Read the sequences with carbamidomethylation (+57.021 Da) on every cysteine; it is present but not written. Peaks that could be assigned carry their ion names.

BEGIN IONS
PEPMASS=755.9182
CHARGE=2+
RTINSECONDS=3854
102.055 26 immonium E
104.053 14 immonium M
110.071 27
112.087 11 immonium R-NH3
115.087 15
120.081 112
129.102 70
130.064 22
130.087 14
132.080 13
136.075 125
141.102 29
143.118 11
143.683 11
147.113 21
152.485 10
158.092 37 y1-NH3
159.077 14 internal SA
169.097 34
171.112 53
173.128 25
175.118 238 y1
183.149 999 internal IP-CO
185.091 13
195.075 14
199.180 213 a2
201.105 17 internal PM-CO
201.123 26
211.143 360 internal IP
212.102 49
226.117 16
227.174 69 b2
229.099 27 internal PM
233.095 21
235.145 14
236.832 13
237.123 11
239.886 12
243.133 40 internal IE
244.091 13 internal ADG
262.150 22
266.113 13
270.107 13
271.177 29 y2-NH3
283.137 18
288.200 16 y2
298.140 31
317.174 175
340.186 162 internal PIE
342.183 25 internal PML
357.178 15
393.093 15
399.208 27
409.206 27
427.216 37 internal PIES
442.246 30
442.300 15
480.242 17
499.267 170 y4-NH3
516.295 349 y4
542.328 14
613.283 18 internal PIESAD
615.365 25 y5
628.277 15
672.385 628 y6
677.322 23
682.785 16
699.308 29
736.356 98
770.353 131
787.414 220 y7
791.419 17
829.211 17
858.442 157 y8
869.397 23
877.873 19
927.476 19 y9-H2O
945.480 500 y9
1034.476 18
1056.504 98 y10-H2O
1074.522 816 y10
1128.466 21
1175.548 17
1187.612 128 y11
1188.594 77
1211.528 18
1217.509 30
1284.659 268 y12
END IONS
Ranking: {"LIPIESADGVPMLR": 0.99}
Formula: C67H115N17O20S
Precursor error: -0.4 ppm
Observed mass: 1509.822 Da

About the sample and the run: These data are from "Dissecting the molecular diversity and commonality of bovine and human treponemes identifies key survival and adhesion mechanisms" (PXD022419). Sample conditions: material: cell pellet. Protein cleavage by trypsin. Spectra were acquired on Q Exactive.